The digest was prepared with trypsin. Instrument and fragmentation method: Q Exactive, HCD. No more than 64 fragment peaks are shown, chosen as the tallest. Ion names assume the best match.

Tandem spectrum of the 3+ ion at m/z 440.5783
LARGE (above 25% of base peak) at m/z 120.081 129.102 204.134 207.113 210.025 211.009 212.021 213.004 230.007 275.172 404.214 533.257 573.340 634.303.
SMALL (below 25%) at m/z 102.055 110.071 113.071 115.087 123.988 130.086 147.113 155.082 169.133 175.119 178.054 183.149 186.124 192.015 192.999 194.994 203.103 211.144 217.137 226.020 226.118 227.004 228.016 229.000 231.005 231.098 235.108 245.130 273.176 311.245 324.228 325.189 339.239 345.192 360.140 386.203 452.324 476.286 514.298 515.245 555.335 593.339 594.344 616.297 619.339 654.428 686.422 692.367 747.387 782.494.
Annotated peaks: y1 +K (147.113), y2 +G (204.134), y3 +A (275.172), y4 +E (404.214), y5 +E (533.257), y6 +T (634.303), y7 +I (747.387), b2 +SF (235.108), b5 +KPI (573.340), b6 +I (686.422), y1-H2O (129.102), y1-NH3 (130.086), y2-H2O (186.124), y4-H2O (386.203), y5-H2O (515.245), y6-H2O (616.297), b3-H2O (345.192), b5-H2O (555.335), a2 (207.113), internal PII (324.228), internal KPI (339.239), internal TEE (360.140), internal KPII (452.324), imm. E (102.055), imm. F (120.081)
Candidates:
  SFKPIITEEAGK, 50%
  SFKPLITEEAGK, 50%
Mass alone cannot separate the I and L versions.
Observed mass: 1318.713 Da